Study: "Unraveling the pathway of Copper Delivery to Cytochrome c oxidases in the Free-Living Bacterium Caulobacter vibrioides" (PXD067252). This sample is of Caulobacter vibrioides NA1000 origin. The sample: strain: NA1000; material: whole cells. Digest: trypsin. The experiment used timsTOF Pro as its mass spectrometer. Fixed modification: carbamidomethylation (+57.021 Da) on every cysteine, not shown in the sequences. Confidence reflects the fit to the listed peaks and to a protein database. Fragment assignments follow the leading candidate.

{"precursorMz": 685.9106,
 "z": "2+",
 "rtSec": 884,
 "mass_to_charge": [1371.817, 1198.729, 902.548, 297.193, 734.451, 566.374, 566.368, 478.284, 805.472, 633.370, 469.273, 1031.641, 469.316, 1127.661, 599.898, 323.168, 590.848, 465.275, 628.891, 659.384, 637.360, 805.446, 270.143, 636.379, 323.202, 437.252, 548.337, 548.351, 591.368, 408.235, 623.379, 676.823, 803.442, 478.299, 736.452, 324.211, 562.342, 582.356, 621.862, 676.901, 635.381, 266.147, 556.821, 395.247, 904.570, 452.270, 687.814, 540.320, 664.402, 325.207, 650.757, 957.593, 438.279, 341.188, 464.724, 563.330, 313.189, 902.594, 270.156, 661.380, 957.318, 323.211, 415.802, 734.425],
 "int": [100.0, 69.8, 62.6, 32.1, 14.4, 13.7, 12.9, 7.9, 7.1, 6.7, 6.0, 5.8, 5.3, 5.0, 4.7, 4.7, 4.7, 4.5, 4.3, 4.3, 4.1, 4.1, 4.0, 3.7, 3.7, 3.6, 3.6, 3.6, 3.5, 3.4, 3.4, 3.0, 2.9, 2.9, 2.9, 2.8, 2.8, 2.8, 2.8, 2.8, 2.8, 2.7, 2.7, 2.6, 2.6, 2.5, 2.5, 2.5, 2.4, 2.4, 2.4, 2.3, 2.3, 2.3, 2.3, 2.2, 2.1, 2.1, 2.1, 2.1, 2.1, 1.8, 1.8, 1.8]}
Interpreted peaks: 469.316 (y4) | 566.368 (y5) | 734.451 (y7) | 902.548 (y9) | 1198.729 (y12) | 635.381 (y13(2+)) | 270.143 (b3) | 341.188 (b4) | 469.273 (b5) | 637.360 (b7) | 734.425 (b8) | 805.446 (b9) | 1127.661 (b12) | 323.168 (b4-H2O) | 313.189 (a4) | 676.901 (prec-H2O(2+)) | 266.147 (int(PAP)) | 297.193 (int(PAK))
Assignment: TAPAKPAPAPPKPK
Confidence: firm, 99%
Other contenders: none found
Modifications: none
Chemical formula: C64H107N17O16
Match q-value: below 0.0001
Protein: Uncharacterized protein (CCNA_02219, A0A0H3C9A3)
Residues: 205-218
Precursor neutral mass: 1369.807 Da
Residues whose order the peaks leave open: P6-A7, P11-K12, P13-K14